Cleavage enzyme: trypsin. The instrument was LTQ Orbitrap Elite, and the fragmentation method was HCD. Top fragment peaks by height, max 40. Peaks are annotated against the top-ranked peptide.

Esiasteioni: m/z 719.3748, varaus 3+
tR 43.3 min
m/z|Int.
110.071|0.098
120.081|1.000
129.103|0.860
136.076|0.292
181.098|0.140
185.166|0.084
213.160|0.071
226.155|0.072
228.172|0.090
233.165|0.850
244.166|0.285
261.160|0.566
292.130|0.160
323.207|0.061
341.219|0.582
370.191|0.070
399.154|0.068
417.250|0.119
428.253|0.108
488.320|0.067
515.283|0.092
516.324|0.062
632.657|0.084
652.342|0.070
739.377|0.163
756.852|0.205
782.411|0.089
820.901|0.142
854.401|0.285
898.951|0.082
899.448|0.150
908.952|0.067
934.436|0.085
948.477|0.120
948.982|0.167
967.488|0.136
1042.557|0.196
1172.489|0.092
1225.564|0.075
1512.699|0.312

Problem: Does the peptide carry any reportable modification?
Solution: No, none to report.

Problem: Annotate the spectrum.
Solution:
244.166 y(2)
341.219 y(3)
428.253 y(4)
515.283 y(5)
652.342 y(6)
739.377 y(7)
370.191 y(7)^2
854.401 y(8)
967.488 y(9)
1512.699 y(14)
756.852 y(14)^2
820.901 y(15)^2
898.951 y(17)^2
948.477 y(18)^2
632.657 y(18)^3
261.160 b(2)
417.250 b(4)
516.324 b(5)
1042.557 b(10)
129.103 y(1)-18
226.155 y(2)-18
323.207 y(3)-18
899.448 b(17)-18^2
233.165 a(2)
185.166 internal LV-28
213.160 internal LV
228.172 internal VK
399.154 internal PADD
110.071 immonium H
120.081 immonium F
948.982 y(18)^2+i

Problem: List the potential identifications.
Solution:
* FLVGVKPADDFLDSHSSPPK, secure, 99%